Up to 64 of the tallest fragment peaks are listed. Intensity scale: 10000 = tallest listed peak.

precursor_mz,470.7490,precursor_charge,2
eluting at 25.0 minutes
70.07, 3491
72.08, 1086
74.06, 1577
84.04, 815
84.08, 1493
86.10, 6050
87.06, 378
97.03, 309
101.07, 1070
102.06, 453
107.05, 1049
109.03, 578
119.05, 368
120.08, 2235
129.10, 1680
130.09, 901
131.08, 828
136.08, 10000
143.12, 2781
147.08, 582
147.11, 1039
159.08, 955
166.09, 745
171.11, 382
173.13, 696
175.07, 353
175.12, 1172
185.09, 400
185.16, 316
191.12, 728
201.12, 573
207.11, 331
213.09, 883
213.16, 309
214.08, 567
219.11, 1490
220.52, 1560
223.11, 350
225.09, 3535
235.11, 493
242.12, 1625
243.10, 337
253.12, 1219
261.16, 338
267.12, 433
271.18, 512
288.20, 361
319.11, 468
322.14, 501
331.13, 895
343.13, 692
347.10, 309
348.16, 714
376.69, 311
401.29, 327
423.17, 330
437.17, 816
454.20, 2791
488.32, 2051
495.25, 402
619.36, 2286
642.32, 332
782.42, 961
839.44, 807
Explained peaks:
175.12: y1 +R
288.20: y2 +I
401.29: y3 +I
488.32: y4 +S
619.36: y5 +M
782.42: y6 +Y
839.44: y7 +G
159.08: b2 +TG
322.14: b3 +Y
271.18: y2-17
74.06: a1
131.08: a2
86.10: Imm-L/I
136.08: Imm-Y
Putative peptide: TGYMSIIR (0.99)
Intensity explained: 38%
Cleavages seen: 7 of 7
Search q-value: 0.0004
Taxon: Plasmodium falciparum
Observed mass: 939.483 Da

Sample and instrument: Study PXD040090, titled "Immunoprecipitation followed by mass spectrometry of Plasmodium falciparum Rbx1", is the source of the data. Organism of origin: Plasmodium falciparum 3D7. Enzyme: trypsin. The spectra come from Q Exactive HF, and fragmentation was by HCD.